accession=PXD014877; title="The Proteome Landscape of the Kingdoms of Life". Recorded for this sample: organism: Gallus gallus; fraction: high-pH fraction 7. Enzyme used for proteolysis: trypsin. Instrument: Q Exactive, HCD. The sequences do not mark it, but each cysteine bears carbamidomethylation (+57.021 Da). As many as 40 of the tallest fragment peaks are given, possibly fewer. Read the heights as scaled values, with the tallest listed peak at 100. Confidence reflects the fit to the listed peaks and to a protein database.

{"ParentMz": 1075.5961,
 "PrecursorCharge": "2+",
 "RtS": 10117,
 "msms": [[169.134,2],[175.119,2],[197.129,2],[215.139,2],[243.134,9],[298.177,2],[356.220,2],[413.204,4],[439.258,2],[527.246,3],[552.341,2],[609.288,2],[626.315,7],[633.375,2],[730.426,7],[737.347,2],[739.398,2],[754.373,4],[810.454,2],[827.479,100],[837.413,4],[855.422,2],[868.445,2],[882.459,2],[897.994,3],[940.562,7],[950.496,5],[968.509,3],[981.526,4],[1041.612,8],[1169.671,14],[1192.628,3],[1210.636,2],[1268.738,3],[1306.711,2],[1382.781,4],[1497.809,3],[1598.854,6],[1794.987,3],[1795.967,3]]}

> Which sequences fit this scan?
IELPVTDNVQTIPPPYVVR
Match probability: 99%

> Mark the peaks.
175.119,y1
633.375,y5
730.426,y6
827.479,y7
940.562,y8
1041.612,y9
1169.671,y10
1268.738,y11
1382.781,y12
1497.809,y13
1598.854,y14
1794.987,y16
897.994,y16^2+
243.134,b2
356.220,b3
552.341,b5
882.459,b8
981.526,b9
1210.636,b11
810.454,y7-NH3
1192.628,b11-H2O
215.139,a2
169.134,internal PV-CO
197.129,internal PV
298.177,internal PVT
413.204,internal PVTD
439.258,internal ELPV
527.246,internal PVTDN
626.315,internal PVTDNV